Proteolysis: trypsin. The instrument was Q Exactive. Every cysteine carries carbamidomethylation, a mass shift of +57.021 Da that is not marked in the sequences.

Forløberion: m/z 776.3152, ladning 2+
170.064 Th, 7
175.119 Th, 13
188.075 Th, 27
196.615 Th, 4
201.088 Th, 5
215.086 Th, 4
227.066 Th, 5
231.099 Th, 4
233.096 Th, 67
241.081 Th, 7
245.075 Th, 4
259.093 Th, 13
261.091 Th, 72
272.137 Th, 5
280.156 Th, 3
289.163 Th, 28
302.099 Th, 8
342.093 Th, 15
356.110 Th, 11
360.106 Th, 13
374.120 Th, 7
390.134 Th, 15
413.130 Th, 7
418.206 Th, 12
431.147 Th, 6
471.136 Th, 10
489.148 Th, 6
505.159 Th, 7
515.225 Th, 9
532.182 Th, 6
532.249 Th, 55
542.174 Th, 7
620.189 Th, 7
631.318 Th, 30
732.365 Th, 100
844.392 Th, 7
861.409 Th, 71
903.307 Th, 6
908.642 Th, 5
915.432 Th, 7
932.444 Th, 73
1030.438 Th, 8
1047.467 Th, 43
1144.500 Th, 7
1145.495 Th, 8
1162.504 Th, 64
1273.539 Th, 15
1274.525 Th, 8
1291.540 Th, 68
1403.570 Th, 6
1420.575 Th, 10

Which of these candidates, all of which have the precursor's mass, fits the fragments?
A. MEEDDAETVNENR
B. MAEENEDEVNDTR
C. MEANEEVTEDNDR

(A)
Match counts for b and y ions: 16 for A, 2 for B and 4 for C.

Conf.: 99%
Interpreted peaks:
ion	m/z
y1	175.119
int AE	201.088
int ET	231.099
a2	233.096
int EE-H2O	241.081
int EE	259.093
b2	261.091
y2-NH3	272.137
y2	289.163
int DDA	302.099
int EDD-H2O	342.093
int EED-H2O	356.110
int EDD	360.106
int EED	374.120
b3	390.134
y3	418.206
int EEDD	489.148
b4	505.159
y4-NH3	515.225
y4	532.249
b5	620.189
y5	631.318
y6	732.365
y7	861.409
b8-H2O	903.307
y8	932.444
y9-NH3	1030.438
y9	1047.467
y10-H2O	1144.500
y10-H2O isotope	1145.495
y10	1162.504
y11-H2O	1273.539
y11-NH3	1274.525
y11	1291.540
y12-NH3	1403.570
y12	1420.575